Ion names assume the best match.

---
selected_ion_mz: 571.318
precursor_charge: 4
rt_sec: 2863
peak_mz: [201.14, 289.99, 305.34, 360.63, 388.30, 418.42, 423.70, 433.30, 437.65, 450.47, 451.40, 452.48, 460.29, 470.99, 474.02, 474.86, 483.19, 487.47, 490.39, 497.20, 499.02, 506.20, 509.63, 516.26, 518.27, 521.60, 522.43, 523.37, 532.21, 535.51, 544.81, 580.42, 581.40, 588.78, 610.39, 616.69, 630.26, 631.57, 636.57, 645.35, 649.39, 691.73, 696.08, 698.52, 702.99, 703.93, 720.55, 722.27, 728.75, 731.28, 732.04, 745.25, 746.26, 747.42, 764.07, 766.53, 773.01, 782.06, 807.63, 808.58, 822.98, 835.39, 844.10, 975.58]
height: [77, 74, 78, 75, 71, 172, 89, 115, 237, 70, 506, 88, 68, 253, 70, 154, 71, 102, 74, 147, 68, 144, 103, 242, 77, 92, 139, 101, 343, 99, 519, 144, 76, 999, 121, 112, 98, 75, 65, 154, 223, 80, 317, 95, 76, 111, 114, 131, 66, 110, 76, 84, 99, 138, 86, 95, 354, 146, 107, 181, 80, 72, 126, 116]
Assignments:
y4 516.26
y5^2+ 474.86
y6^2+ 532.21
y7^2+ 588.78
y8^2+ 645.35
y9^2+ 696.08
y11^2+ 782.06
b1 418.42
b3 649.39
b4 720.55
b7^2+ 497.20
b9^2+ 610.39
y8-18^2+ 636.57
y11-18^2+ 773.01
b7-18 975.58
b8-18^2+ 544.81
Match: [+304.2054]-LC[+57.0215]AATATILDK[+304.2054]PEDR
Match confidence: 99%
PTMs: an iTRAQ 8-plex tag on the N-terminus, carbamidomethylation on C2 and an iTRAQ 8-plex tag on K11; Molecular formula: C84[13C]14H168N26[15N]2O31S; Calculated mass: 2281.2561 Da; Intensity explained: 44%; Bonds covered: 9 of 14; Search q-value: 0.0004; Residues whose order the peaks leave open: C2-A3, T5-A6, P12-R15

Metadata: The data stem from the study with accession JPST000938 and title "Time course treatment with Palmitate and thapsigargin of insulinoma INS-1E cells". This sample is of Rattus rattus origin. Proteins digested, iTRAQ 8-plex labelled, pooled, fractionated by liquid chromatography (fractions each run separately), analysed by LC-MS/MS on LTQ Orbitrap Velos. Experimental condition: material: INS-1E insulinoma cells; strain: INS-1E. Digestion of the proteins employed trypsin. Instrument: LTQ Orbitrap Velos; fragmentation: CID. Fragment m/z values are accurate only to about 0.5.